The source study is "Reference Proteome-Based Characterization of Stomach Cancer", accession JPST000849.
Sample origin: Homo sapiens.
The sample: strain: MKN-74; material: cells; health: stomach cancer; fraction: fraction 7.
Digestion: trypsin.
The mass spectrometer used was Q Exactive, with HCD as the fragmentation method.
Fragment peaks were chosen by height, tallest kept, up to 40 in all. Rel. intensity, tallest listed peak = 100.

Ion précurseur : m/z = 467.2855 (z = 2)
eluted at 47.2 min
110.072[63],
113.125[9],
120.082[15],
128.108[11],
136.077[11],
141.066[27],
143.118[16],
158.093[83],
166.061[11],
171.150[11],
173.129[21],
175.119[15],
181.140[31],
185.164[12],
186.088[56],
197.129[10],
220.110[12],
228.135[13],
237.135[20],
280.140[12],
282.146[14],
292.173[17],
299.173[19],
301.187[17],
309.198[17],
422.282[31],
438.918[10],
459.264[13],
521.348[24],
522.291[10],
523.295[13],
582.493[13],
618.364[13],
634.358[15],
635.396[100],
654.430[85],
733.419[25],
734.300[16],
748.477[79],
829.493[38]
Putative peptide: NALNVLQR(+6)
Estimated confidence: confident, 99%
Other possibilities: none in contention
Modified residues: a heavy SILAC label on R8
Elemental formula: C33[13C]6H70N14O12
Theoretical neutral mass: 932.5499 Da
Error: +7.0 ppm
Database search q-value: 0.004
Protein's organism: Homo sapiens
Observed mass: 932.556 Da
Stretches of unproven order: N1-A2
Annotated peaks:
635.396: y5+
158.093: a2+
748.477: y6+
186.088: b2+
181.140: y1+
422.282: y3+
521.348: y4+
299.173: b3+
292.173: y2-NH3+
309.198: y2+
282.146: b3-NH3+
228.135: LN internal
618.364: y5-NH3+